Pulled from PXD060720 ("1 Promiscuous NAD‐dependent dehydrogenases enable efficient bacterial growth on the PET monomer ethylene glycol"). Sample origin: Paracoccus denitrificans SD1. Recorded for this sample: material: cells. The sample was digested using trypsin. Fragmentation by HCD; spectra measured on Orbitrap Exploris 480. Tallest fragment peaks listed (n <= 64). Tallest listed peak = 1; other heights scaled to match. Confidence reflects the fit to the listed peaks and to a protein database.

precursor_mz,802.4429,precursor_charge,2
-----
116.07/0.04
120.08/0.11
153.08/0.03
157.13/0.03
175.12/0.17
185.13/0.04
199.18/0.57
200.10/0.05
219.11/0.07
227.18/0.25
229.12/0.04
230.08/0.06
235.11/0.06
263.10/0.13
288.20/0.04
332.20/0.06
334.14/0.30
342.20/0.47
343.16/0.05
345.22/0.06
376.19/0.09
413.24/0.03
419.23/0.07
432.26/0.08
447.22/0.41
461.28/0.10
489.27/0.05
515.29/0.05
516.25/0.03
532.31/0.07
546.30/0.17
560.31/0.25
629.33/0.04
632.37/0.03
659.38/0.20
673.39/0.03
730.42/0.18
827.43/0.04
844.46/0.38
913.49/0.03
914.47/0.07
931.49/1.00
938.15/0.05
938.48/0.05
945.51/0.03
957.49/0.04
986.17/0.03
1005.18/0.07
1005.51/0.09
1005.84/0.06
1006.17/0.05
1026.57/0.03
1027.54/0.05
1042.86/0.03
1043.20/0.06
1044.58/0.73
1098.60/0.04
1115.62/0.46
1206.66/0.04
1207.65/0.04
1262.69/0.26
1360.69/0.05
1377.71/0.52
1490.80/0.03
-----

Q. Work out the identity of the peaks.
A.
ion	m/z
y(1) +R	175.12
y(2) +I	288.20
y(3) +G	345.22
y(4) +S	432.26
y(5) +N	546.30
y(6) +L	659.38
y(7) +A	730.42
y(8) +N	844.46
y(9) +S	931.49
y(10) +L	1044.58
y(11) +A	1115.62
y(12) +F	1262.69
y(13) +D	1377.71
y(14) +I	1490.80
b(2) +II	227.18
b(3) +D	342.20
b(4) +F	489.27
b(5) +A	560.31
b(6) +L	673.39
b(9) +SNA	945.51
y(8)-NH3	827.43
y(9)-H2O	913.49
y(9)-NH3	914.47
y(10)-H2O	1026.57
y(10)-NH3	1027.54
y(11)-NH3	1098.60
y(13)-NH3	1360.69
a(2)	199.18
a(4)	461.28
a(5)	532.31
internal AL-CO	157.13
internal AL	185.13
internal FA	219.11
internal ID	229.12
internal DF-CO	235.11
internal DF	263.10
internal FAL	332.20
internal DFA	334.14
internal IDF	376.19
internal FALS	419.23
internal IDFA	447.22
imm. F	120.08

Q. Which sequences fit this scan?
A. IIDFALSNALNSGIR (high, 99%)

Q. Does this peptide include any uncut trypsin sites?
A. Zero missed sites.

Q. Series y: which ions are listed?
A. y1, y2, y3, y4, y5, y6, y7, y8, y9, y10, y11, y12, y13 and y14.

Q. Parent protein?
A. Glucose-1-phosphate adenylyltransferase (glgC, A1BAE7), residues 45 to 59.